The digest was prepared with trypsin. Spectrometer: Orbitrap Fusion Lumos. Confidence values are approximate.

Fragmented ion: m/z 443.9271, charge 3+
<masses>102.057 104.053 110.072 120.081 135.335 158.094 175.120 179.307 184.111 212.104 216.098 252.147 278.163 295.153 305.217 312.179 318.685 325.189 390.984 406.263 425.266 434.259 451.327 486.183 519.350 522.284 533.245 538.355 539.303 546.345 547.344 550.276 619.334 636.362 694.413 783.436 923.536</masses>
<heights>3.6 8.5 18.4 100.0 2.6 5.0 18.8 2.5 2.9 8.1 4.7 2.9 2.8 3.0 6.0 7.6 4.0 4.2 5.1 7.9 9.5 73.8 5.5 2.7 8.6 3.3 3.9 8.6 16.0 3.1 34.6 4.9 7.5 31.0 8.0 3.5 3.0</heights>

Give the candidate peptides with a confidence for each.
#1 (+304.21)-EIFPNLHR (99%)

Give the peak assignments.
102.057	imm E
110.072	imm H
120.081	imm F
158.094	y1-NH3
175.120	y1
184.111	internal PN-CO
212.104	internal PN
295.153	y2-NH3
305.217	intact tag
312.179	y2
318.685	y5^2+
325.189	internal PNL
406.263	a1
425.266	y3
434.259	b1
519.350	a2
522.284	y4-NH3
539.303	y4
547.344	b2
619.334	y5-NH3
636.362	y5
694.413	b3
783.436	y6

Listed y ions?
y1, y2, y3, y4, y5 and y6.

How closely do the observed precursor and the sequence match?
Calc. m/z 443.9248, error +5.2 ppm.

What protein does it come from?
Malignant fibrous histiocytoma-amplified sequence 1 homolog (Mfhas1, Q3V1N1), residues 646 to 653.